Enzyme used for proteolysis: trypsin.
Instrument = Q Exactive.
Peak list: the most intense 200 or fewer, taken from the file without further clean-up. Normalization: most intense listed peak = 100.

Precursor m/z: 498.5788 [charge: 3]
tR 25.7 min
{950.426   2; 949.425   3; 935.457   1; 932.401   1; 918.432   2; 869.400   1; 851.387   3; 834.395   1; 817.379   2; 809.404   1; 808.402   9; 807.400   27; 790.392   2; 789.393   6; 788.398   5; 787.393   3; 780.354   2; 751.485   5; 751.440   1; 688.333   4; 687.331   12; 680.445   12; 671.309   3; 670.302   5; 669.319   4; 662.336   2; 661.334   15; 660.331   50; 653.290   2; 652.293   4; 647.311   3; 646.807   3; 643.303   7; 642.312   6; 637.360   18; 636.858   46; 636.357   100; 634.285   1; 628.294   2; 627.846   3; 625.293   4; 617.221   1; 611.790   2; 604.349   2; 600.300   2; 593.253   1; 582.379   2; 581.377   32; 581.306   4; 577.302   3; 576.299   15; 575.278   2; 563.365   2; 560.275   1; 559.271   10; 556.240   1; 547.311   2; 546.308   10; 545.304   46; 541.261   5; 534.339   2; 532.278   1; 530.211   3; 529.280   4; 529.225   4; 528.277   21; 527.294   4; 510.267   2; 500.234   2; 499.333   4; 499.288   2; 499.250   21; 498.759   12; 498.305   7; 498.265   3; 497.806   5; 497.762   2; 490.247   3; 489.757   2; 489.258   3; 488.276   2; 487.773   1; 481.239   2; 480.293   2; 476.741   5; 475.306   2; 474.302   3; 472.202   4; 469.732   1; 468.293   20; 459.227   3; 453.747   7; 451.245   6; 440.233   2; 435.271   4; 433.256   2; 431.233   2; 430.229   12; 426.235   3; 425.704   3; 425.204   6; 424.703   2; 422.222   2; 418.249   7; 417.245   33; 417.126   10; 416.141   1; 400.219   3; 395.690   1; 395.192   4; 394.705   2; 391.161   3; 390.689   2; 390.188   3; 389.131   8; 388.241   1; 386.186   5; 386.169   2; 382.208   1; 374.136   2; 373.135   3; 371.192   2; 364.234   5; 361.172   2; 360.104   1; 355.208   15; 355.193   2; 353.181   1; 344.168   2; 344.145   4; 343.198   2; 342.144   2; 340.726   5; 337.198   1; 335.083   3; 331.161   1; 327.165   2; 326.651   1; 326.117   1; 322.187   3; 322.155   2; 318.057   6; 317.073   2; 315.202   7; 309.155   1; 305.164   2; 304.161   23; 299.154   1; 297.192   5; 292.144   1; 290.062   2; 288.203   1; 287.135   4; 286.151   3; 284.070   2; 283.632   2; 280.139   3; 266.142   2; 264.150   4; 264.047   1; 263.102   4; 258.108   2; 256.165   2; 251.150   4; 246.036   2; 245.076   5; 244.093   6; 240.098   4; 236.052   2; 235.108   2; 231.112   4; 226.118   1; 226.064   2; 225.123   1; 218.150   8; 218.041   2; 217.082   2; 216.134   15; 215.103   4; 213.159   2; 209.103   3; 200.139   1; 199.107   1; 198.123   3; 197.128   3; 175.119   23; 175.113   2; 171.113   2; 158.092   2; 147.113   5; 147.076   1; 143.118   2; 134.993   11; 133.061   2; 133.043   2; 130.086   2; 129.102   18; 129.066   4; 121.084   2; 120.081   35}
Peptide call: SKVDEQFDQLER
How sure: near certain, 99%
Could also be: -
Modified residues: none; Molecular formula: C63H100N18O24; Monoisotopic mass: 1492.7158 Da; Precursor error: -0.8 ppm; Bonds covered: 10 of 11; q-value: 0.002; Observed mass: 1492.715 Da; Residues whose order the peaks leave open: S1-K2
Peak identities: immonium F (120.081); immonium F 13C (121.084); y1-NH3 (158.092); y1 (175.119); b2-H2O (198.123); b2-NH3 (199.107); int(VD) (215.103); b2 (216.134); int(DE-CO) (217.082); int(FD-CO) (235.108); int(EQ-H2O) (240.098); int(DQ) (244.093); int(DE) (245.076); int(EQ) (258.108); int(FD) (263.102); y4-H2O²⁺ (264.150); b5²⁺ (280.139); y2-H2O (286.151); y2-NH3 (287.135); b3-H2O (297.192); y2 (304.161); y2 13C (305.164); b3 (315.202); y5-NH3²⁺ (322.155); int(KVD) (343.198); int(VDE) (344.145); b6²⁺ (344.168); int(QLE-H2O) (353.181); int(QLE) (371.192); int(DEQ) (373.135); int(DEQ) 13C (374.136); int(QFD) (391.161); y3-NH3 (400.219); y3 (417.245); y3 13C (418.249); b4 (430.229); b4 13C (431.233); y7-H2O²⁺ (459.227); int(VDEQ) (472.202); y4-H2O (527.294); y4-NH3 (528.277); y4-NH3 13C (529.280); b5-H2O (541.261); y4 (545.304); y4 13C (546.308); y4 13C2 (547.311); b5 (559.271); b5 13C (560.275); y5-NH3 (643.303); y5 (660.331); y5 13C (661.334); y5 13C2 (662.336); b6-H2O (669.319); b6-NH3 (670.302); b6-NH3 13C (671.309); b6 (687.331); b6 13C (688.333); y6-H2O (789.393); y6-H2O 13C (790.392); y6 (807.400); y6 13C (808.402); y6 13C2 (809.404); b7-NH3 (817.379); b7 (834.395); y7-NH3 (918.432); b8-NH3 (932.401); y7 (935.457); b8 (949.425); b8 13C (950.426)